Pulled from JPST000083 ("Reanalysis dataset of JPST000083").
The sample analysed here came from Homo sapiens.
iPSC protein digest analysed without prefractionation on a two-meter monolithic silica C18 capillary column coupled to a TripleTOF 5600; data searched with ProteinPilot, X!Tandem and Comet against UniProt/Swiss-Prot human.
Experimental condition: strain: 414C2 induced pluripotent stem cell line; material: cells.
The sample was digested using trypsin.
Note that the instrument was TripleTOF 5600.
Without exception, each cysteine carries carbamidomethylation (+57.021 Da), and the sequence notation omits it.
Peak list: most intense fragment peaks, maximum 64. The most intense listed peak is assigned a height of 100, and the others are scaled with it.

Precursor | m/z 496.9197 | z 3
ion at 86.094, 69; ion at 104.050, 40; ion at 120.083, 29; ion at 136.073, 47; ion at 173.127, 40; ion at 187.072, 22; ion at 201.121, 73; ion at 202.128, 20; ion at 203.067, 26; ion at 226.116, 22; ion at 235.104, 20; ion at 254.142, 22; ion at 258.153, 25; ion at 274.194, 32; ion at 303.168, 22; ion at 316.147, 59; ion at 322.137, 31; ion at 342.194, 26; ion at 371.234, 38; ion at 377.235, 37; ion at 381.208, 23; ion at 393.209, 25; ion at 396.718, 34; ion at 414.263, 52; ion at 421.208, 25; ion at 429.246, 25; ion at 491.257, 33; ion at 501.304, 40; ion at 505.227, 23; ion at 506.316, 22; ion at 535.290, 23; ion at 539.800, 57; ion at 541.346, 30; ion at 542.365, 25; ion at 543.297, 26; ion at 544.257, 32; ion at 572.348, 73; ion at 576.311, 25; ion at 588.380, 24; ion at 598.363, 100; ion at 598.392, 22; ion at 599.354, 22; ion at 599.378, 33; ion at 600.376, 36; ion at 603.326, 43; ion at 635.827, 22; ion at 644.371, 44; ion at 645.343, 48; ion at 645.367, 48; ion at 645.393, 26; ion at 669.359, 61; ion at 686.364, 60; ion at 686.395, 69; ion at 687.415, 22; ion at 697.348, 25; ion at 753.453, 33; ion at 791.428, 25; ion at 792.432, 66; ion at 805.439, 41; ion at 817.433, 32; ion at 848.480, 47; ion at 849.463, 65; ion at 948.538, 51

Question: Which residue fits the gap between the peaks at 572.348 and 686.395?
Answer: The difference is 114.047, which corresponds to asparagine (N), residue mass 114.043.

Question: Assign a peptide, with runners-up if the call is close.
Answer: SDLIDQMNASGPIK
Match probability: 90%

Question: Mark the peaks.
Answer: y4 = 414.263; y5 = 501.304; y6 = 572.348; y7 = 686.395; y8 = 817.433; b2 = 203.067; b3 = 316.147; b5 = 544.257; y7-NH3 = 669.359; imm. L/I = 86.094; imm. M = 104.050

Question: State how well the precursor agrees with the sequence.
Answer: The m/z calculates to 496.9169, so the error is +5.6 ppm.

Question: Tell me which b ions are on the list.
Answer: b2, b3 and b5.

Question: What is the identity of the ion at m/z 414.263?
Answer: The ion y4 accounts for m/z 414.263: the last 4 residues (GPIK), charge 1+.

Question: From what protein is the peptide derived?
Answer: Lymphoid-specific helicase (HELLS, Q9NRZ9), residues 804 to 817.